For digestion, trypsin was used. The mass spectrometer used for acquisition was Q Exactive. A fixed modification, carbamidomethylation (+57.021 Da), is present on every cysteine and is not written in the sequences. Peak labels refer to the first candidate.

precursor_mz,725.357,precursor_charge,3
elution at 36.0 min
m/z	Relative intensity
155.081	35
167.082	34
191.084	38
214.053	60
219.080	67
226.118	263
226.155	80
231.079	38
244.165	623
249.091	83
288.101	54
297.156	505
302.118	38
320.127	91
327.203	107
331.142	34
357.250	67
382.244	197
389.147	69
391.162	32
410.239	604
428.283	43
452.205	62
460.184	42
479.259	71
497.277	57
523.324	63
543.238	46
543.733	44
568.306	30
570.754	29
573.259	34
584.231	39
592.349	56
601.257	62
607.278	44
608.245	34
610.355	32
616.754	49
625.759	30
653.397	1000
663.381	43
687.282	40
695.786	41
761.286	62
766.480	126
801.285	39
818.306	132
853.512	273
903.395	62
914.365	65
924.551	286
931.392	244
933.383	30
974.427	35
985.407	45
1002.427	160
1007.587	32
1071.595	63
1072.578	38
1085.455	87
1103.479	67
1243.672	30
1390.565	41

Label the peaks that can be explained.
244.17 y(2), 357.25 y(3), 428.28 y(4), 653.40 y(6), 327.20 y(6)++, 766.48 y(7), 853.51 y(8), 924.55 y(9), 1071.60 y(10), 1243.67 y(12), 601.26 b(5), 761.29 b(6), 818.31 b(7), 931.39 b(8), 1002.43 b(9), 1103.48 b(10), 625.76 b(11)++, 226.16 y(2)-H2O, 1007.59 y(10)-CH4SO, 226.12 b(2)-H2O, 584.23 b(5)-NH3, 801.29 b(7)-NH3, 914.37 b(8)-NH3, 985.41 b(9)-NH3, 1085.46 b(10)-H2O, 543.24 b(10)-H2O++, 543.73 b(10)-NH3++, 616.75 b(11)-H2O++, 1390.57 b(13)-H2O, 695.79 b(13)-H2O++, 573.26 a(5), 903.40 a(8), 191.08 int. M(+15.99)A-CO, 219.08 int. M(+15.99)A, 231.08 int. TM(+15.99)-H2O, 249.09 int. TM(+15.99), 297.16 int. PQA, 302.12 int. ATM(+15.99)-H2O, 320.13 int. ATM(+15.99), 331.14 int. CGI, 391.16 int. ATM(+15.99)A, 410.24 int. IPQA

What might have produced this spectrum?
DKDNQCGIATM(+15.99)ASIPQAIPK, very strong, 99%

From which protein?
Cysteine proteinase 6 (cprF, Q94503), residues 411 to 430.

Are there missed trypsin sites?
The count is 1, after K2.

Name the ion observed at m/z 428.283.
Ion: y(4). m/z: 428.283. Corresponds to the last 4 residues (AIPK), charge 1+.